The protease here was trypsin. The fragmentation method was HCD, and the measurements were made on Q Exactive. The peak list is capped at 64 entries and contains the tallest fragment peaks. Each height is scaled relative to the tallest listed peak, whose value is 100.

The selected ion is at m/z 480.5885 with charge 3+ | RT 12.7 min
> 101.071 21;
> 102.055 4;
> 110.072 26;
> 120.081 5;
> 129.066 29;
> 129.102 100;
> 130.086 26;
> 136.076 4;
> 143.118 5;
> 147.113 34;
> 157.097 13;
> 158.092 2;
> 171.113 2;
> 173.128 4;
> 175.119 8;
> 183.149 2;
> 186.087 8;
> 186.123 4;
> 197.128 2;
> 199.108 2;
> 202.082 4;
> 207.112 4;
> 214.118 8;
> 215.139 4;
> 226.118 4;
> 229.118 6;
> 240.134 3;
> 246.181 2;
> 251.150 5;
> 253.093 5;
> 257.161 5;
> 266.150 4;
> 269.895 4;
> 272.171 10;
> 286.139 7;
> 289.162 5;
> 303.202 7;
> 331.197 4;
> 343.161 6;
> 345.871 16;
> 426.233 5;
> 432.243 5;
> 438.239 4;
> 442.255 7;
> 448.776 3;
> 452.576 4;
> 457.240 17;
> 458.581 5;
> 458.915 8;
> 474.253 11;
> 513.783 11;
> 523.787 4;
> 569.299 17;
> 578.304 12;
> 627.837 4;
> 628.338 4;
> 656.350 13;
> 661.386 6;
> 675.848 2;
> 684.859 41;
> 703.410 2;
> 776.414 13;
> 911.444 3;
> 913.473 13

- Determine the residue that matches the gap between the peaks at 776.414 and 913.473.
  The gap amounts to 137.059; the matching residue is histidine (H) at residue mass 137.059.

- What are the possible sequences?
  AGGVELHDTKEGVK, probability 0.99

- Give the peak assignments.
  y1-H2O+ at 129.102, y13++ at 684.859, y1+ at 147.113, b2+ at 129.066, y1-NH3+ at 130.086, Imm-H at 110.072, a2+ at 101.071, y8++ at 457.240, y10-H2O++ at 569.299, y7+ at 776.414, y12++ at 656.350, int GV at 157.097, y8+ at 913.473, y10++ at 578.304, y9++ at 513.783, int GGV at 214.118, b3+ at 186.087, y3+ at 303.202, int GVE at 286.139, y6+ at 661.386, int GGVE at 343.161, int VE at 229.118, int LH at 251.150, int HD at 253.093, y4+ at 432.243, y11++ 13C at 628.338, y6++ at 331.197, y11++ at 627.837, Imm-E at 102.055, a3+ at 158.092, y2+ at 246.181, y13-H2O++ at 675.848